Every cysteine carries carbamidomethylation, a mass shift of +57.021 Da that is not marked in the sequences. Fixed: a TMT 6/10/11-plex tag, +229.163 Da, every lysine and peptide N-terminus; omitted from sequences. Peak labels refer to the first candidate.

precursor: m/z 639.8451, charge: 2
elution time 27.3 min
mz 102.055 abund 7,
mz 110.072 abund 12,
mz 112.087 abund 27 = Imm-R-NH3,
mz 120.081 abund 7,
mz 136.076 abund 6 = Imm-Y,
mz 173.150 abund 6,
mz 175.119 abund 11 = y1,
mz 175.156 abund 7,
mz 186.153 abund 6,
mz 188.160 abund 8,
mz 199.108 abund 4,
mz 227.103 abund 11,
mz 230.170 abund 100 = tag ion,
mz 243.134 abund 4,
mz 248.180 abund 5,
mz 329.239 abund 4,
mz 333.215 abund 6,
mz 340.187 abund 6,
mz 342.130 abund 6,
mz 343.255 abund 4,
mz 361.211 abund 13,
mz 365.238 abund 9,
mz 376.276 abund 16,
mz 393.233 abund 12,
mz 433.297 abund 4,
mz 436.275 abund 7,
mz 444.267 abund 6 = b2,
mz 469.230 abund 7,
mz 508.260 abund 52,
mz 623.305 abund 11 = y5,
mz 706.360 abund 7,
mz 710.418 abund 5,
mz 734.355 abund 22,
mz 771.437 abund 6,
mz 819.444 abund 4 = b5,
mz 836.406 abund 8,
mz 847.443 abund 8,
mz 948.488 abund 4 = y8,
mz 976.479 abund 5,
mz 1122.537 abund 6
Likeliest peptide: TP(+15.99)VP(+15.99)YSTPR
Conf.: 0.35
Not ruled out: NSIVQQGM(+15.99)R via the M+1 peak 0.15

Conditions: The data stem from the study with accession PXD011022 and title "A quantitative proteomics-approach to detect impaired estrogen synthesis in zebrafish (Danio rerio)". In terms of species, the sample is from Danio rerio. The sample: material: testis; time: 21 days exposure. Digested with trypsin. Spectrometer: Q Exactive.